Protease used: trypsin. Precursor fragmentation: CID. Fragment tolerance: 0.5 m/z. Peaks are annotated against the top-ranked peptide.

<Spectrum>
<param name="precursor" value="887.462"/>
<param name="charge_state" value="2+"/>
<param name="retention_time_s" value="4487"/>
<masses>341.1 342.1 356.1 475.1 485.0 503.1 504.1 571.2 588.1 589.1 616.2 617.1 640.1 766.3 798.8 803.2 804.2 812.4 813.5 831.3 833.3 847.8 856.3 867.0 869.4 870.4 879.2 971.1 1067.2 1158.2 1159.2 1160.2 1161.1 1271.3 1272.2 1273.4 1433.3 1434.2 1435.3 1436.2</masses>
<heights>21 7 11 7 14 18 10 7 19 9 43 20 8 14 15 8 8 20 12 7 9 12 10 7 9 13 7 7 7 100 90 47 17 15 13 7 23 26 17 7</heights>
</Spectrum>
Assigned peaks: 341.1 is y3 +PPK, 640.1 is y6 +PMA, 803.2 is y7 +Y, 1158.2 is y10 +PEE, 1271.3 is y11 +L, 766.3 is y13++ +LF, 831.3 is y14++ +E, 356.1 is b3 +LEL, 503.1 is b4 +F, 616.2 is b5 +L, 971.1 is b8 +PEE, 1433.3 is b12, 485.0 is b4-H2O, 475.1 is a4, 588.1 is a5, 617.1 is b5 isotope, 1159.2 is y10 isotope, 1272.2 is y11 isotope
Ranked matches:
- LELFLPEEYPMAPPK - very high
PTMs: none; Molecular formula: C85H128N16O23S; Theoretical neutral mass: 1772.9059 Da; Intensity explained: 61%; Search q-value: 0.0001